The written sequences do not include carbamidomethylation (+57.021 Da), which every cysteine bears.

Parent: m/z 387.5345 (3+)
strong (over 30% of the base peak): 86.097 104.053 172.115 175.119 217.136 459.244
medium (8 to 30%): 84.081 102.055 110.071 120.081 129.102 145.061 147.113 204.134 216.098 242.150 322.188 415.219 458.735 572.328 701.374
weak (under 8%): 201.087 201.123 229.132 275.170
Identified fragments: y1 +R (175.119); y2 +F (322.188); y3 +H (459.244); y4 +I (572.328); y5 +E (701.374); y7(2+) +GA (415.219); y8(2+) +S (458.735); a2 (217.136); internal SG (145.061); internal AE (201.087); internal LS (201.123); internal SGA (216.098); Imm-L/I (86.097); Imm-E (102.055); Imm-M (104.053); Imm-H (110.071); Imm-F (120.081)
Ranking: {"MLSGAEIHFR": "99%"}
Mods: none
Elemental formula: C51H81N15O14S
Monoisotopic mass: 1159.5808 Da
Error: +0.7 ppm
Protein: serine O-acetyltransferase (PP_1110, Q88NU4)
Protein's organism: Pseudomonas putida
Measured neutral mass: 1159.582 Da

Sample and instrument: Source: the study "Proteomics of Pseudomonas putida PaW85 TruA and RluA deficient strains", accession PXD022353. The sample derives from Pseudomonas putida KT2440. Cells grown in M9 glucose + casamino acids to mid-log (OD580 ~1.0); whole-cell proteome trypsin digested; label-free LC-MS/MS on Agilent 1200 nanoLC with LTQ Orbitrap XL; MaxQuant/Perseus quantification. Sample conditions: strain: PaW85 (KT2440 isogenic); material: whole cells; genotype: truA deletion; medium: M9 glucose + casamino acids; time: mid-log phase. Digested with trypsin. The instrument was LTQ Orbitrap XL.